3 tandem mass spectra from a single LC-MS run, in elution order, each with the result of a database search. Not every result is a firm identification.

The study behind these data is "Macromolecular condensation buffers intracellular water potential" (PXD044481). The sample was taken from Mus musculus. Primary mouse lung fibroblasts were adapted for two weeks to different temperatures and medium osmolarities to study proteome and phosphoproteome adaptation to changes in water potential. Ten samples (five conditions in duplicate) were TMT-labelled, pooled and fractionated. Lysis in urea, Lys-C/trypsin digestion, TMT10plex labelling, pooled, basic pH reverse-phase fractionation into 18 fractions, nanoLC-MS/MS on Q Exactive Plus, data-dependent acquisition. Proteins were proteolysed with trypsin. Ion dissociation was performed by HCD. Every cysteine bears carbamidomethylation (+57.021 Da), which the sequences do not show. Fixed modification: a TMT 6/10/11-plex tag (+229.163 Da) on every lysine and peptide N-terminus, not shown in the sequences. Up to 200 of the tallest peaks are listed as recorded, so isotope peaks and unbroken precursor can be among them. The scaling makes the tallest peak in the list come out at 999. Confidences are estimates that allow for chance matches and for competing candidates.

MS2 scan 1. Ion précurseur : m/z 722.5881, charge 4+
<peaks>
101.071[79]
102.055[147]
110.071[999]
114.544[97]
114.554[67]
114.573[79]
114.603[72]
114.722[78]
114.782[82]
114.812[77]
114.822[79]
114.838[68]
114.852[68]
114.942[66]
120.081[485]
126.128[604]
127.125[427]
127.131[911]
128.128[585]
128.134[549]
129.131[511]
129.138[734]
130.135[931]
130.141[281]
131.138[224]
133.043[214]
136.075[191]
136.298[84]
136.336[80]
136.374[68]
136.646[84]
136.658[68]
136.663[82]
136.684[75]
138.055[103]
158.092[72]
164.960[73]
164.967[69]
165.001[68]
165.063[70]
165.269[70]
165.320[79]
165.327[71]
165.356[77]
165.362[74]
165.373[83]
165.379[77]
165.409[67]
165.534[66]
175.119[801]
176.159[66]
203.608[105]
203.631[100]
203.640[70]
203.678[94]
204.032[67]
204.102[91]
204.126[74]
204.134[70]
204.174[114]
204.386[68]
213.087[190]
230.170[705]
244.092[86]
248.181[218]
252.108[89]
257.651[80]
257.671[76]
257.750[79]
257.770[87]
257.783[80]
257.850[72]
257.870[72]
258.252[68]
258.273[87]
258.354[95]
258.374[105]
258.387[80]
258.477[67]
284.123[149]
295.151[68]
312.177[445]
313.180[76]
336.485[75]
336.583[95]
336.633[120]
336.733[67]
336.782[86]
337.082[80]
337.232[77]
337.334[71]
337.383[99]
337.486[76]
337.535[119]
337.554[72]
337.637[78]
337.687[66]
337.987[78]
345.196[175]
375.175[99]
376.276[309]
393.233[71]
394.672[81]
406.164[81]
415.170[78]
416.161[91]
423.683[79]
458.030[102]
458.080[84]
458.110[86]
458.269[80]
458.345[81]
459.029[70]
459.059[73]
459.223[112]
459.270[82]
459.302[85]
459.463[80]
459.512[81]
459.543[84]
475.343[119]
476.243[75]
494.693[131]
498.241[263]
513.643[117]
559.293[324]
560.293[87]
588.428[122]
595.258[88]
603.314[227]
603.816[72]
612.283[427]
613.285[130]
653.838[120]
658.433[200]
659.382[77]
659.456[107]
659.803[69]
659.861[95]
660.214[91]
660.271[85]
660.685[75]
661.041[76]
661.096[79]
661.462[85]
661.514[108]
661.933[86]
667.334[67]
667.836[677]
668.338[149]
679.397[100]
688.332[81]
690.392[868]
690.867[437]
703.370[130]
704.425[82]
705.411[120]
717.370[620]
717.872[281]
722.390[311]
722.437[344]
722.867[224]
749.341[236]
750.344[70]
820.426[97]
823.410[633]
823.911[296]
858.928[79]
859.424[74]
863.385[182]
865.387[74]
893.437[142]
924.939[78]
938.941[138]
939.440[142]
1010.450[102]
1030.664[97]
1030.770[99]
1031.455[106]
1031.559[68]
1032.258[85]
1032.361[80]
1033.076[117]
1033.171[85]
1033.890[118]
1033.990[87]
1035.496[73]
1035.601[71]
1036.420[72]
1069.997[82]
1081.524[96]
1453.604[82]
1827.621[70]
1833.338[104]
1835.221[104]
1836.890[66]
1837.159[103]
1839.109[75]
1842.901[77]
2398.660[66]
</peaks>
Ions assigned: 175.12 = y1 +R, 312.18 = y2 +H, 498.24 = y4 +GE, 612.28 = y5 +N, 749.34 = y6 +H, 375.18 = y6++, 863.39 = y7 +N, 1010.45 = y8 +F, 337.49 = y8+++, 1453.60 = y12, 345.20 = b1 +D, 559.29 = b3 +VD, 688.33 = b4 +E, 603.31 = b6++ +CK, 667.84 = b7++ +E, 717.37 = b8++ +V, 823.41 = b10++ +PD, 858.93 = b11++ +A, 938.94 = b12++ +C, 158.09 = y1-NH3, 295.15 = y2-NH3, 595.26 = y5-NH3, 423.68 = y7-NH3++, 213.09 = int PD, 252.11 = int NH, 284.12 = int PDA, 102.06 = imm. E, 110.07 = imm. H, 120.08 = imm. F, 133.04 = imm. C(cam), 230.17 = intact tag, 126.13 = tag reporter, 127.13 = tag reporter, 127.13 = tag reporter, 128.13 = tag reporter, 128.13 = tag reporter, 129.13 = tag reporter, 129.14 = tag reporter, 130.14 = tag reporter, 130.14 = tag reporter, 131.14 = tag reporter, 313.18 = y2 isotope, 560.29 = b3 isotope, 603.82 = b6++ isotope, 613.29 = y5 isotope, 668.34 = b7++ isotope, 717.87 = b8++ isotope, 750.34 = y6 isotope, 823.91 = b10++ isotope, 859.42 = b11++ isotope, 939.44 = b12++ isotope
Proposed peptide: DVDECKEVPDACFNHNGEHR as its M+1 isotope (prob. 0.99)
Monoisotopic mass: 2885.3227 Da; Matched intensity: 52%; Precursor neutral mass: 2886.323 Da (M+1 peak)

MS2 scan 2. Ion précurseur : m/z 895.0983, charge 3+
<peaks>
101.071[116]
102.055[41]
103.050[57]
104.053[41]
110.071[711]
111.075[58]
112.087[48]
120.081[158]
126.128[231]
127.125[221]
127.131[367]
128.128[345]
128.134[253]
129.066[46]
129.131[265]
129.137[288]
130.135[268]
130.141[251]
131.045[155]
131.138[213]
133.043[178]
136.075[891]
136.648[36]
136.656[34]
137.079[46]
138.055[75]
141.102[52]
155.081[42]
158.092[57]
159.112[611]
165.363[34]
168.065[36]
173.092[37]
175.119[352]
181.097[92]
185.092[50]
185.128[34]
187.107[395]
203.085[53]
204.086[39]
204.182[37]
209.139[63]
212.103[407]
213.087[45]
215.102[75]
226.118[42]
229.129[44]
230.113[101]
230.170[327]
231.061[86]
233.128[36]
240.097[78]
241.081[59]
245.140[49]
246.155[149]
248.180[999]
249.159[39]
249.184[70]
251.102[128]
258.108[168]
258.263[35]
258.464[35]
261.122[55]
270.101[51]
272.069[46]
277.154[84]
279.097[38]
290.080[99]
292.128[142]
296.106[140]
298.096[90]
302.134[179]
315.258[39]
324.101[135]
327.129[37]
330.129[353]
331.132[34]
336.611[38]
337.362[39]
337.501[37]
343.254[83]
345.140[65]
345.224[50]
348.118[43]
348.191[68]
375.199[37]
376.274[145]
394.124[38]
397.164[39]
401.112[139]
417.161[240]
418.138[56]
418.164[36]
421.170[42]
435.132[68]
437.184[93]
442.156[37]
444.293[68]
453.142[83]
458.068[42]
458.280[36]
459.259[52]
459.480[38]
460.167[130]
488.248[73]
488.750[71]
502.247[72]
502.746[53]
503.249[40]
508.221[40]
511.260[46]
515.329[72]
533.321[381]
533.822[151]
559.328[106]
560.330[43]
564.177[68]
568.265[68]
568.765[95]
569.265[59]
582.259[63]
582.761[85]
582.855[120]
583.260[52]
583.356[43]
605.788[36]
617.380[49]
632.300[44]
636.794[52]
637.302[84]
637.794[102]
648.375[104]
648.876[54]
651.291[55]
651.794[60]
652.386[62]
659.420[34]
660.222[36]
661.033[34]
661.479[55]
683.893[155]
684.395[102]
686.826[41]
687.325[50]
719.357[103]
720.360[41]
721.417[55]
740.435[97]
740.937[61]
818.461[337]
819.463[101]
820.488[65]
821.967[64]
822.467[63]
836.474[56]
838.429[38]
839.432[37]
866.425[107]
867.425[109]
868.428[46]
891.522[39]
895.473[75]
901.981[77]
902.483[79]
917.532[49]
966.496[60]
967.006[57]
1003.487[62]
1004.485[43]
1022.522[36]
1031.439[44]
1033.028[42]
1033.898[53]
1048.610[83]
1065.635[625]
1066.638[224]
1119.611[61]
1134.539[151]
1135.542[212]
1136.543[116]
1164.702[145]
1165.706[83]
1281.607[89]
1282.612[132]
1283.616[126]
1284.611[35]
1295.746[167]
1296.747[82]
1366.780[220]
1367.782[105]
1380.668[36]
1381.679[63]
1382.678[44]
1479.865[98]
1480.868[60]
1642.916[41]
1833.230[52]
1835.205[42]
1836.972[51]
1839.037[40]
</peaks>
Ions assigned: 175.12 = y1 +R, 246.16 = y2 +A, 375.20 = y3 +E, 632.30 = y5 +QE, 1134.54 = y9, 1281.61 = y10 +F, 1380.67 = y11 +V, 343.25 = b1 +I, 559.33 = b3 +TD, 719.36 = b4 +C, 866.43 = b5 +F, 1003.49 = b6 +H, 502.25 = b6++, 582.26 = b7++ +C, 158.09 = y1-NH3, 229.13 = y2-NH3, 315.26 = a1, 838.43 = a5, 330.13 = int EEA, 397.16 = int CHV, 503.25 = int PYLE, 101.07 = imm. Q, 102.06 = imm. E, 110.07 = imm. H, 112.09 = imm. R-NH3, 120.08 = imm. F, 133.04 = imm. C(cam), 136.08 = imm. Y, 230.17 = intact tag, 126.13 = tag reporter, 127.13 = tag reporter, 127.13 = tag reporter, 128.13 = tag reporter, 128.13 = tag reporter, 129.13 = tag reporter, 129.14 = tag reporter, 130.14 = tag reporter, 130.14 = tag reporter, 131.14 = tag reporter, 111.08 = imm. H isotope, 137.08 = imm. Y isotope, 331.13 = int EEA isotope, 502.75 = b6++ isotope, 560.33 = b3 isotope, 582.76 = b7++ isotope, 583.26 = b7++ 2nd isotope, 720.36 = b4 isotope, 839.43 = a5 isotope, 867.43 = b5 isotope, 868.43 = b5 2nd isotope, 1004.49 = b6 isotope, 1135.54 = y9 isotope, 1136.54 = y9 2nd isotope, 1282.61 = y10 isotope, 1283.62 = y10 2nd isotope, 1284.61 = y10 3rd isotope, 1381.68 = y11 isotope, 1382.68 = y11 2nd isotope
Proposed peptide: ITDCFHCHVFPYLEQEEAR as its M+3 isotope (prob. 0.80)
Precursor neutral mass: 2682.273 Da (M+3 peak)

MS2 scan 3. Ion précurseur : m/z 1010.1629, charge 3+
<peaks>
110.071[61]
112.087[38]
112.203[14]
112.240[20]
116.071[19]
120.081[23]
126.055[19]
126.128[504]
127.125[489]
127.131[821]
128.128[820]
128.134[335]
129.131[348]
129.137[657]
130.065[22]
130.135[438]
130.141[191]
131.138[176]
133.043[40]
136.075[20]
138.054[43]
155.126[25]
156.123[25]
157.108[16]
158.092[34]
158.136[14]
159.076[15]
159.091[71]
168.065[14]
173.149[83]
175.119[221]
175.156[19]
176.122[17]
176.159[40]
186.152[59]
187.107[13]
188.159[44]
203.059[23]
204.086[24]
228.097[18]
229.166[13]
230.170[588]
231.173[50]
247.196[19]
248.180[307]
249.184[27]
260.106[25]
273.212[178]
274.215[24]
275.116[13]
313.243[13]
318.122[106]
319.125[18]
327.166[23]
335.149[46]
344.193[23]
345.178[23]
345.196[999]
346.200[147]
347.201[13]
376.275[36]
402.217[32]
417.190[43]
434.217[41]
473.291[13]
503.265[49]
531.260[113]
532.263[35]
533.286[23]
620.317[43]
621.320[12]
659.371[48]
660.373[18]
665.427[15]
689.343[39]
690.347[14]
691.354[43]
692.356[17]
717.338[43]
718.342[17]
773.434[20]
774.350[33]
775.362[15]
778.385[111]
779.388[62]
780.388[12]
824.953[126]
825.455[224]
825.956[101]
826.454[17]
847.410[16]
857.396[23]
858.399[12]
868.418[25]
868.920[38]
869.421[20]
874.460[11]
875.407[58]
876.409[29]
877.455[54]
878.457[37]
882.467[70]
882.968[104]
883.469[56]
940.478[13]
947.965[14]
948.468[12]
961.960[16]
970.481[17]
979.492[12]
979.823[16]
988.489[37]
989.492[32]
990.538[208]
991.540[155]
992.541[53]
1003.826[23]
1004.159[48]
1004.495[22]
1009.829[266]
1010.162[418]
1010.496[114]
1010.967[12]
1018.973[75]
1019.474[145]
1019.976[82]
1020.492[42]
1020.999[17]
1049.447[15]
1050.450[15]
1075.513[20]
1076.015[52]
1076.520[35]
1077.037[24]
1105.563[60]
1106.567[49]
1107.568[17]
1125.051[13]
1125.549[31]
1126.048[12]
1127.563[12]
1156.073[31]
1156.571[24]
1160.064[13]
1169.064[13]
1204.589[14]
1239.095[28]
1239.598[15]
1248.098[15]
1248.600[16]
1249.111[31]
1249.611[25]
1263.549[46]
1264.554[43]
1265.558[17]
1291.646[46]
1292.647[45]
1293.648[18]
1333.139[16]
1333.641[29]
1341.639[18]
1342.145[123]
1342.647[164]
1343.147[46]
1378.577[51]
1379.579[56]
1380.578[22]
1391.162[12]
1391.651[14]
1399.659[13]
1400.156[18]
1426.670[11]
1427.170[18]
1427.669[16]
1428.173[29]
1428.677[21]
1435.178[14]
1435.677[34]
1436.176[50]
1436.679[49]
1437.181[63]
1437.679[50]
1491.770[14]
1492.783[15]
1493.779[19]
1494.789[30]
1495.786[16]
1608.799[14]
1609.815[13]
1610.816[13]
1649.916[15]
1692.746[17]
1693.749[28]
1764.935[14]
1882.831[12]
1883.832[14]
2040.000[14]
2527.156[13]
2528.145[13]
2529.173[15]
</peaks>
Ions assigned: 175.12 = y1 +R, 335.15 = y2 +C, 434.22 = y3 +V, 533.29 = y4 +V, 620.32 = y5 +S, 691.35 = y6 +A, 778.39 = y7 +S, 877.46 = y8 +V, 990.54 = y9 +L, 1105.56 = y10 +D, 1291.65 = y11 +W, 824.95 = y12++ +K, 882.47 = y13++ +D, 1341.64 = y21++, 345.20 = b1 +N[+0.9840], 402.22 = b2 +G, 531.26 = b3 +E, 717.34 = b4 +W, 875.41 = b6 +GT, 988.49 = b7 +I, 1263.55 = b9 +CD, 1378.58 = b10 +D, 868.42 = b11++ +K, 1018.97 = b13++ +WD, 1075.51 = b14++ +L, 1125.05 = b15++ +V, 1426.67 = b21++, 157.11 = y1-H2O, 158.09 = y1-NH3, 318.12 = y2-NH3, 417.19 = y3-NH3, 1333.14 = y21-NH3++, 857.40 = b6-H2O, 970.48 = b7-H2O, 1239.10 = b18-NH3++, 503.27 = a3, 689.34 = a4, 847.41 = a6, 1003.83 = precursor-NH3+++, 159.08 = int GT, 187.11 = int VS, 260.11 = int VC, 345.18 = int VSAS, 473.29 = int DK, 659.37 = int DKW, 112.09 = imm. R-NH3, 133.04 = imm. C(cam), 159.09 = imm. W, 230.17 = intact tag, 126.13 = tag reporter, 127.13 = tag reporter, 127.13 = tag reporter, 128.13 = tag reporter, 128.13 = tag reporter, 129.13 = tag reporter, 129.14 = tag reporter, 130.14 = tag reporter, 130.14 = tag reporter, 131.14 = tag reporter, 176.12 = y1 isotope, 231.17 = intact tag isotope, 319.13 = y2-NH3 isotope, 346.20 = b1 isotope, 347.20 = b1 2nd isotope, 532.26 = b3 isotope, 621.32 = y5 isotope, 660.37 = int DKW isotope, 690.35 = a4 isotope, 692.36 = y6 isotope, 718.34 = b4 isotope, 779.39 = y7 isotope, 780.39 = y7 2nd isotope, 825.46 = y12++ isotope, 825.96 = y12++ 2nd isotope, 826.45 = y12++ 3rd isotope, 858.40 = b6-H2O isotope, 868.92 = b11++ isotope, 869.42 = b11++ 2nd isotope, 876.41 = b6 isotope, 878.46 = y8 isotope, 882.97 = y13++ isotope, 883.47 = y13++ 2nd isotope, 989.49 = b7 isotope, 991.54 = y9 isotope, 992.54 = y9 2nd isotope, 1004.16 = precursor-NH3+++ isotope, 1004.50 = precursor-NH3+++ 2nd isotope, 1019.47 = b13++ isotope, 1019.98 = b13++ 2nd isotope, 1076.02 = b14++ isotope, 1076.52 = b14++ 2nd isotope, 1106.57 = y10 isotope, 1107.57 = y10 2nd isotope, 1125.55 = b15++ isotope, 1126.05 = b15++ 2nd isotope, 1239.60 = b18-NH3++ isotope, 1264.55 = b9 isotope, 1265.56 = b9 2nd isotope, 1292.65 = y11 isotope, 1293.65 = y11 2nd isotope, 1333.64 = y21-NH3++ isotope, 1342.15 = y21++ isotope, 1342.65 = y21++ 2nd isotope, 1343.15 = y21++ 3rd isotope, 1379.58 = b10 isotope, 1380.58 = b10 2nd isotope, 1427.17 = b21++ isotope, 1427.67 = b21++ 2nd isotope, 1428.17 = b21++ 3rd isotope
Proposed peptide: N[+0.9840]GEWGTICDDKWDLVSASVVCR as its M+2 isotope (prob. 0.90)
Monoisotopic mass: 3025.4679 Da; Matched intensity: 78%; Precursor neutral mass: 3027.467 Da (M+2 peak)